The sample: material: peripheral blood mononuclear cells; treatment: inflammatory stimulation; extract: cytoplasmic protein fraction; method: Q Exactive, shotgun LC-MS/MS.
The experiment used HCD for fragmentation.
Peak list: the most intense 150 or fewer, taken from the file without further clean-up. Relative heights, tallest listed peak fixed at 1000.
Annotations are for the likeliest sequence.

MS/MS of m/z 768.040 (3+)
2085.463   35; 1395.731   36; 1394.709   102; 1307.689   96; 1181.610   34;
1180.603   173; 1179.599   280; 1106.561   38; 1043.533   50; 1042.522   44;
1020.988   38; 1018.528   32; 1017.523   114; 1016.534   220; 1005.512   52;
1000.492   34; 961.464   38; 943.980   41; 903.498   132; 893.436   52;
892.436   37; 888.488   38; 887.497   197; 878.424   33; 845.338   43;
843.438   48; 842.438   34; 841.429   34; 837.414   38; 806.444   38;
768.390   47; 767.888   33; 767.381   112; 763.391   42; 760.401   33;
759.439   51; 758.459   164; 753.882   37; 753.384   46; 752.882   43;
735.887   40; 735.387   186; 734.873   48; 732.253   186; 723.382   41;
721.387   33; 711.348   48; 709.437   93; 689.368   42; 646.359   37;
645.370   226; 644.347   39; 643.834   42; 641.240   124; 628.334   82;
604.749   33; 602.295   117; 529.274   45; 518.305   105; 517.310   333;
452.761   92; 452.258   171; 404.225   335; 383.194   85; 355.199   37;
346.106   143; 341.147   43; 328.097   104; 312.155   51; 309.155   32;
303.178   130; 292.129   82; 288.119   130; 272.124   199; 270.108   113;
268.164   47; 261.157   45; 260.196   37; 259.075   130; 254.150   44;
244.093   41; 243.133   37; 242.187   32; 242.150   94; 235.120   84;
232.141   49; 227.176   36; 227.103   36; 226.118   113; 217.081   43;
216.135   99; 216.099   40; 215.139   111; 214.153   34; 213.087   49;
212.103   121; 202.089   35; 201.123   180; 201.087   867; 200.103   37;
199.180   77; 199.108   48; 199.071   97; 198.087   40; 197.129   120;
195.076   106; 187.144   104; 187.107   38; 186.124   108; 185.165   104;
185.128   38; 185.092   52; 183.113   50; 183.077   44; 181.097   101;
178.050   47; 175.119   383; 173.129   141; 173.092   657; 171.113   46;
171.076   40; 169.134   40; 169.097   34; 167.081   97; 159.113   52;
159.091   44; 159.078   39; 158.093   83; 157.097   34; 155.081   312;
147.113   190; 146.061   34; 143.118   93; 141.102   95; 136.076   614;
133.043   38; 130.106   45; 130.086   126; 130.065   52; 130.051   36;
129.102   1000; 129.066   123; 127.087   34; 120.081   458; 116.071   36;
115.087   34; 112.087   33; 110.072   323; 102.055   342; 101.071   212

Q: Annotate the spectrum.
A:
Imm-Q 101.071
a1 102.055
Imm-R-NH3 112.087
Imm-Y 136.076
y1-NH3 158.093
Imm-W 159.091
a2 173.092
y1 175.119
b2-H2O 183.077
b2 201.087
b2 iso1 202.089
y2 232.141
internal AES-H2O 270.108
internal AES 288.119
y3 303.178
y4 404.225
y5 517.310
y6-NH3 628.334
y6 645.370
y7 758.459
y13-NH3 2+ 760.401
y14-H2O 2+ 841.429
y8 887.497
y9 1016.534
y17-H2O 2+ 1042.522
y10 1179.599
y10 iso1 1180.603
y10 iso2 1181.610
y11 1307.689

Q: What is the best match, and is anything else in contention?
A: EAESWYQTKYEELQITAGR (prob. 98%)

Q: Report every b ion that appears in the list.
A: b2.

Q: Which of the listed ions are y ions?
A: y1, y2, y3, y4, y5, y6, y7, y8, y9, y10 and y11.

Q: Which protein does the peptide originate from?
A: Keratin, type II cytoskeletal 6B (KRT6B, P04259), residues 351 to 369.